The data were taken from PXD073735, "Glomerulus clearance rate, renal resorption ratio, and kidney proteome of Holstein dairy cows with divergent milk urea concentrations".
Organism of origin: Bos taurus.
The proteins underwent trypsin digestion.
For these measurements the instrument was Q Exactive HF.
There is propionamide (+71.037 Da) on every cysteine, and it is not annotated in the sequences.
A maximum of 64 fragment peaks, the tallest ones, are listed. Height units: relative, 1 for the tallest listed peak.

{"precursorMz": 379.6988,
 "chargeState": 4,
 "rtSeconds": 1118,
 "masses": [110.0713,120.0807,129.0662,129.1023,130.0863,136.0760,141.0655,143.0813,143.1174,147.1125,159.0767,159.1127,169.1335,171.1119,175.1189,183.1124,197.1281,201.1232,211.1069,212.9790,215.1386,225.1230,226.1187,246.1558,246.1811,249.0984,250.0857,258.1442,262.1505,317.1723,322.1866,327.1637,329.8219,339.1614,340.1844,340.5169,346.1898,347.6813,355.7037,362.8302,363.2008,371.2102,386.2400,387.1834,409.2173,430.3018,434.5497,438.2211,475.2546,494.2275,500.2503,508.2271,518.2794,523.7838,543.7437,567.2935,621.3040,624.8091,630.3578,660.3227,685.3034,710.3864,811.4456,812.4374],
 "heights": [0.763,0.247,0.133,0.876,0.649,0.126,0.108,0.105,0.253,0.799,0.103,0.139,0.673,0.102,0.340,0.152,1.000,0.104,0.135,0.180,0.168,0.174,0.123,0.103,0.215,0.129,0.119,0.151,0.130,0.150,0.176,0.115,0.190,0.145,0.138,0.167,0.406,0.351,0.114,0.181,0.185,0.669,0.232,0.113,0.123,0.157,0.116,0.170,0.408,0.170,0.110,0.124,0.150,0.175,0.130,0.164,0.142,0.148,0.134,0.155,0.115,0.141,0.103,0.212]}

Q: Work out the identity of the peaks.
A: 147.1125 y1 +K, 246.1811 y2 +V, 430.3018 y4 +AL, 812.4374 y7 +CHA, 475.2546 y8++ +H, 317.1723 y8+++, 523.7838 y9++ +P, 567.2935 y10++ +S, 624.8091 y11++ +D, 660.3227 y12++ +A, 197.1281 b2 +PV, 508.2271 b9++, 543.7437 b10++ +A, 362.8302 b10+++, 129.1023 y1-H2O, 130.0863 y1-NH3, 169.1335 a2, 143.0813 AA internal, 143.1174 VA-CO internal, 171.1119 VA internal, 110.0713 H immonium

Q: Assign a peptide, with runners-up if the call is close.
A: PVADSPHCHAALVK
Est. probability: 99%

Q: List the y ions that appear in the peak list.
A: y1, y2, y4, y7, y8, y9, y10, y11 and y12.

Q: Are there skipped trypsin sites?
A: There are none.